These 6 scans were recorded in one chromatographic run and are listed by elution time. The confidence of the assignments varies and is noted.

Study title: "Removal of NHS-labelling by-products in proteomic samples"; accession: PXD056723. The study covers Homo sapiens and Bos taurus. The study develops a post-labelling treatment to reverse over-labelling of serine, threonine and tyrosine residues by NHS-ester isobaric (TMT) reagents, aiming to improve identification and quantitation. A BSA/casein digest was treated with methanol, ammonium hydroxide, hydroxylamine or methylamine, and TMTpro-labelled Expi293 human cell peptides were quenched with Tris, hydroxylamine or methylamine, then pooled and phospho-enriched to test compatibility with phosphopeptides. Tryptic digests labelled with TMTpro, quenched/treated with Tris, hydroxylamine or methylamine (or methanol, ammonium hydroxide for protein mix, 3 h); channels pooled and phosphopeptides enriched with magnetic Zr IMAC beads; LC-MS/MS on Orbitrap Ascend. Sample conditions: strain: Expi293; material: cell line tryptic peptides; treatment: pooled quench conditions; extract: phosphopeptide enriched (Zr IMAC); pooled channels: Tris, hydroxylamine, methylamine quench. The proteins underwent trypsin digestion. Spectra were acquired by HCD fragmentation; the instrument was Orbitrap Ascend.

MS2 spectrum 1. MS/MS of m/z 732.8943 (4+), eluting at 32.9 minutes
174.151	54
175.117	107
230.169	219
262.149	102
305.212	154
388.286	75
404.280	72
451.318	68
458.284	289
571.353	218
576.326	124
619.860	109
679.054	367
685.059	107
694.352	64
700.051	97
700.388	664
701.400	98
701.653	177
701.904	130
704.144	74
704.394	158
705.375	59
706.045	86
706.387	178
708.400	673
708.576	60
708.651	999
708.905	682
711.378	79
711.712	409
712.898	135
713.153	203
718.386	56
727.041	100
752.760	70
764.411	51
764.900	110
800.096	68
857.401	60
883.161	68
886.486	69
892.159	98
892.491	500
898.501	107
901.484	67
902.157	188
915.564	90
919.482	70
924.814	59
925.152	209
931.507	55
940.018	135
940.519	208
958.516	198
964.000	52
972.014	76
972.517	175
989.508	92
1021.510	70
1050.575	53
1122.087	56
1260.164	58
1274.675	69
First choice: [+304.2071]-VGDTEK[+304.2071]PEPERS[+79.9663]PPNRK[+304.2071]
Estimated probability: 90%
Modifications: a TMTpro tag on the N-terminus, a TMTpro tag on K6, phosphorylation on S12 and a TMTpro tag on K17
Identified fragments: 305.21 tag ion, 404.28 b1, 451.32 y1, 458.28 y5^2+, 576.33 b3, 619.86 b6^2+, 915.56 y5, 958.52 b12-H3PO4^2+

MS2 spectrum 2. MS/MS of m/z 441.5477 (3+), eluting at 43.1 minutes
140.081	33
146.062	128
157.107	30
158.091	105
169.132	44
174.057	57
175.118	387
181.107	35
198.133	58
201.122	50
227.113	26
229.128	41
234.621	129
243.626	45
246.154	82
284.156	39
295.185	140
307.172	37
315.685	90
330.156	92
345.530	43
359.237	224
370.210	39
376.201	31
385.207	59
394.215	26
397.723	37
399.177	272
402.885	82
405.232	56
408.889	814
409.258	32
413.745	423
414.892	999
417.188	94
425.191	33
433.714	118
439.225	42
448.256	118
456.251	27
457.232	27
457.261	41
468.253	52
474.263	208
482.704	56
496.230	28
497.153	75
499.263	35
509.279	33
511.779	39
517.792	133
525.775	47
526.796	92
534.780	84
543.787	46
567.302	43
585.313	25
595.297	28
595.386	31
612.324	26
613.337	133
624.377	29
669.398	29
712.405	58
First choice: [+42.0106]-MRS[+79.9663]PVRDLAR
Estimated probability: 99%
Modifications: acetylation on the N-terminus and phosphorylation on S3
Identified fragments: 146.06 a1, 157.11 y1-H2O, 158.09 y1-NH3, 174.06 b1, 175.12 y1, 229.13 y2-NH3, 246.15 y2, 307.17 y5-NH3^2+, 315.69 y5^2+, 330.16 b2, 359.24 y3, 376.20 b6-H3PO4^2+, 399.18 b3-H3PO4, 405.23 y7-NH3^2+, 408.89 parent-H3PO4^3+, 413.75 y7^2+, 425.19 b6^2+, 433.71 b7-H3PO4^2+, 448.26 y8-H3PO4^2+, 456.25 y4-H2O, 468.25 int PVRD, 474.26 y4, 482.70 b7^2+, 496.23 b4-H3PO4, 497.15 b3, 525.78 b9-H3PO4^2+, 595.30 b5-H3PO4, 613.34 y5-NH3, 712.41 y6-NH3

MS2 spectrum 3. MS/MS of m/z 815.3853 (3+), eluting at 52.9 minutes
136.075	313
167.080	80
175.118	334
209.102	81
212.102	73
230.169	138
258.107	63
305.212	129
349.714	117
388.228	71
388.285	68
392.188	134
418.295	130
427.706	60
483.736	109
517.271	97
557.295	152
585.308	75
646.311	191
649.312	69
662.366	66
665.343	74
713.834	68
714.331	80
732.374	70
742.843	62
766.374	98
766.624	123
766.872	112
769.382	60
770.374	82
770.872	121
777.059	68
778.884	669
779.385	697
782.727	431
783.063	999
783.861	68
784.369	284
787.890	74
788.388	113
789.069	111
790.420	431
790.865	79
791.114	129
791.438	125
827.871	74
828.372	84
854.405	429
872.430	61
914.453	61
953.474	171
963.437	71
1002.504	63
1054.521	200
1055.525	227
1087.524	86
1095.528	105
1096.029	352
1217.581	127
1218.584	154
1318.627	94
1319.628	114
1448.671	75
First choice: [+304.2071]-LQEDPNYS[+79.9663]PQRFPNAQR
Estimated probability: 90%
Modifications: a TMTpro tag on the N-terminus and phosphorylation on S8
Identified fragments: 136.08 imm Y, 175.12 y1, 305.21 tag ion, 418.30 b1, 557.30 y9^2+, 585.31 y5, 732.37 y6, 778.88 y13-H3PO4^2+, 779.39 y13-H3PO4^2+ iso1, 782.73 parent-H3PO4^3+, 783.06 parent-H3PO4^3+ iso1, 790.42 b4, 827.87 y13^2+, 828.37 y13^2+ iso1

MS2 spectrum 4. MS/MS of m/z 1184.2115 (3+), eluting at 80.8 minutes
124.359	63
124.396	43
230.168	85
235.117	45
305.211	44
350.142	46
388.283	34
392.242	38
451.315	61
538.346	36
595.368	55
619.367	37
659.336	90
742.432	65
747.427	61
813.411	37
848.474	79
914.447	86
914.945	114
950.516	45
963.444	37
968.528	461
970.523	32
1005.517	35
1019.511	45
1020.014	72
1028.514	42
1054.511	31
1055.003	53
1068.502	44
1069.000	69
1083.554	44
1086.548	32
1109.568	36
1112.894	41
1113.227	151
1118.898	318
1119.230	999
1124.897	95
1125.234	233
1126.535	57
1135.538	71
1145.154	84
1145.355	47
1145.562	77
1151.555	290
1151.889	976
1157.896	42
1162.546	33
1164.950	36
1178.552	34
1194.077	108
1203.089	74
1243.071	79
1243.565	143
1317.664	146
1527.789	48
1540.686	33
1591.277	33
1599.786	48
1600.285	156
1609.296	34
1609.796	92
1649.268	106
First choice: [+304.2071]-SGGLQTPEC[+57.0215]LS[+79.9663]REGS[+79.9663]PIPHDPEFGSK[+304.2071]
Estimated probability: 65%
Not ruled out: [+304.2071]-SGGLQT[+79.9663]PEC[+57.0215]LSREGS[+79.9663]PIPHDPEFGSK[+304.2071] (confidence 20%)
Identified fragments (first sequence): 305.21 tag ion, 350.14 int PHD, 392.24 b1, 451.32 y1, 538.35 y2, 595.37 y3, 619.37 b4, 659.34 y9^2+, 742.43 y4, 747.43 b5, 848.47 b6, 950.52 y6-H2O, 968.53 y6, 1068.50 b17-H3PO4^2+, 1069.00 b17-H3PO4^2+ iso1, 1083.55 y7, 1151.56 parent-H3PO4^3+, 1151.89 parent-H3PO4^3+ iso1, 1243.07 b20-H3PO4^2+, 1243.57 b20-H3PO4^2+ iso1, 1317.66 y9, 1527.79 y11

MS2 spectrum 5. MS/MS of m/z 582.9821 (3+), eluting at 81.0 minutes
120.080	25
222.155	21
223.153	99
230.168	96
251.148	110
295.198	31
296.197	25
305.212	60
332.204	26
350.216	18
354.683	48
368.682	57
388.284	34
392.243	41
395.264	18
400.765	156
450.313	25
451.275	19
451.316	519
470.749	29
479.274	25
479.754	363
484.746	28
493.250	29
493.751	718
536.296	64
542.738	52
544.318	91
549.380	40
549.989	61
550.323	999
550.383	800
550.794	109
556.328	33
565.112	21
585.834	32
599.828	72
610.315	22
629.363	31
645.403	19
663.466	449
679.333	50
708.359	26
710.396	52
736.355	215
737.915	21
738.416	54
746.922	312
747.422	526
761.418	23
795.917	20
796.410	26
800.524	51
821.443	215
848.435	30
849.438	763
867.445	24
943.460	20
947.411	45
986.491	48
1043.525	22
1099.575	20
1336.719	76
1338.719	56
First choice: [+304.2071]-SSMS[+79.9663]GLHLVK[+304.2071]
Estimated probability: 99%
Modifications: a TMTpro tag on the N-terminus, phosphorylation on S4 and a TMTpro tag on K10
Identified fragments: 223.15 int LH-CO, 251.15 int LH, 305.21 tag ion, 350.22 int HLV, 392.24 b1, 400.77 y4^2+, 451.28 a2, 451.32 y1, 479.27 b2, 493.75 b7-H3PO4^2+, 542.74 b7^2+, 550.32 parent-H3PO4^3+, 550.38 y2, 599.83 b9-H3PO4^2+, 610.32 b3, 629.36 y9-H3PO4^2+, 663.47 y3, 679.33 b4-H3PO4, 736.36 b5-H3PO4, 800.52 y4, 849.44 b6-H3PO4, 947.41 b6, 986.49 b7-H3PO4, 1099.58 b8-H3PO4

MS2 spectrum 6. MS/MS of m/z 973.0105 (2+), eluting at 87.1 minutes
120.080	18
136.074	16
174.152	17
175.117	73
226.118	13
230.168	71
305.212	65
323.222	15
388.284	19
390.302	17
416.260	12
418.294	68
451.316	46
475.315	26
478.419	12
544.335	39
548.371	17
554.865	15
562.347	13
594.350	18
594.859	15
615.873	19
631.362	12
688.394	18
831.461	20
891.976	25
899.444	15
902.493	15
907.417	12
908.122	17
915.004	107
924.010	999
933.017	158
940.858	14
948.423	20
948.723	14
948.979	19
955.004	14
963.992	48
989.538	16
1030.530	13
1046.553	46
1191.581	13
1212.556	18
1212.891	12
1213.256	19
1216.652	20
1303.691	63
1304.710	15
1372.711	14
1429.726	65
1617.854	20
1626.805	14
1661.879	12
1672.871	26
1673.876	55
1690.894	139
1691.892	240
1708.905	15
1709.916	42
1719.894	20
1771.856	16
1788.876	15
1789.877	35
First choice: [+304.2071]-LGSS[+79.9663]GLGSASSIQAAVR
Estimated probability: 60%
Not ruled out: [+304.2071]-LGS[+79.9663]SGLGSASSIQAAVR (confidence 30%)
Identified fragments (first sequence): 175.12 y1, 305.21 tag ion, 390.30 a1, 416.26 y4, 418.29 b1, 475.32 b2, 544.34 b3-H2O, 562.35 b3, 631.36 b4-H3PO4, 688.39 b5-H3PO4, 831.46 y8, 899.44 b6, 902.49 y9, 924.01 parent-H3PO4^2+, 963.99 parent-H2O^2+, 1046.55 y11, 1216.65 y13, 1372.71 y15-H3PO4, 1429.73 y16-H3PO4